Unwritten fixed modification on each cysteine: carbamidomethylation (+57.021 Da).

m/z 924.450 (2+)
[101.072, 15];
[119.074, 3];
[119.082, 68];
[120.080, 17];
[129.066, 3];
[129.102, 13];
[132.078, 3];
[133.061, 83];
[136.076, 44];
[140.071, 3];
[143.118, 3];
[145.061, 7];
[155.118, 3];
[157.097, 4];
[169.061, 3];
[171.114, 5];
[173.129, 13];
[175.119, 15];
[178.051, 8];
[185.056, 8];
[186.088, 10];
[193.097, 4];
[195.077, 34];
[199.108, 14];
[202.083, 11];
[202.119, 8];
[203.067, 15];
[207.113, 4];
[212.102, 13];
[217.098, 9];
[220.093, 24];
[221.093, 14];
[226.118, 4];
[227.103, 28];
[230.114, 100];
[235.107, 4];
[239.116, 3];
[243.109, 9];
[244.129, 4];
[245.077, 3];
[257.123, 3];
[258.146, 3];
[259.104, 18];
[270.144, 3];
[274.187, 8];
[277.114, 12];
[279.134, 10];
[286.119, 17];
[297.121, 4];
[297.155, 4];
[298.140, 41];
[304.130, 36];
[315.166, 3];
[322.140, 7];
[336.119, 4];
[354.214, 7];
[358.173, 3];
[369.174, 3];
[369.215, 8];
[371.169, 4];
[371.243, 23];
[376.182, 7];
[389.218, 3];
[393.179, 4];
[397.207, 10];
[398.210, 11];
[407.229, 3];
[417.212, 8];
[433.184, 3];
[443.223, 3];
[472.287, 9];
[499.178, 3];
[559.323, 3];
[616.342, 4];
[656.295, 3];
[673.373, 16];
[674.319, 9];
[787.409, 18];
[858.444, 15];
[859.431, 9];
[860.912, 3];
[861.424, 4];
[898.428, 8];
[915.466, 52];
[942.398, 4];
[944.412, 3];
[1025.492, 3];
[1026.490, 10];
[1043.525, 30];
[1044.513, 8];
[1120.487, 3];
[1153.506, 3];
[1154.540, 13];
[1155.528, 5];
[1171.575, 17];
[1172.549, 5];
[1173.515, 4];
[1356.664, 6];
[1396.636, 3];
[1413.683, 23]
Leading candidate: FSSIGGQQQGANGGSTPVR (99%)
Modifications: none
Calculated mass: 1846.8922 Da
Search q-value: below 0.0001
Source protein: Serine/threonine-protein phosphatase 2A 56 kDa regulatory subunit (NCU03786, Q7S7P2)
Taxon: Neurospora crassa
Assignments: {"101.072": "immonium Q", "120.080": "immonium F", "175.119": "y1+", "202.083": "internal-GGS", "207.113": "a2+", "217.098": "b2-H2O+", "235.107": "b2+", "243.109": "internal-GGQ", "257.123": "internal-QGA", "258.146": "internal-SIG", "274.187": "y2+", "304.130": "b3-H2O+", "315.166": "internal-SIGG", "322.140": "b3+", "354.214": "y3-NH3+", "371.169": "internal-GGQQ", "371.243": "y3+", "417.212": "b4-H2O+", "472.287": "y4+", "559.323": "y5+", "616.342": "y6+", "787.409": "y8+", "858.444": "y9+", "898.428": "y10-NH3+", "915.466": "y10+", "1026.490": "y11-NH3+", "1043.525": "y11+", "1171.575": "y12+", "1356.664": "y14+", "1413.683": "y15+"}

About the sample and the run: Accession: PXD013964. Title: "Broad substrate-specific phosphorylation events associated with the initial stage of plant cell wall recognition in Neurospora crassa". Organism: Neurospora crassa. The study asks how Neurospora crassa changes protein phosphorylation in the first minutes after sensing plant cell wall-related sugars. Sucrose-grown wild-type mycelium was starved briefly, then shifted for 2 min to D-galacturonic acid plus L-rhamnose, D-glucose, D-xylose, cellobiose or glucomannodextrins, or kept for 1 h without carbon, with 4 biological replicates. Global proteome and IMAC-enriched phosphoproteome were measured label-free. Digestion enzyme: trypsin. Spectra were acquired on Q Exactive.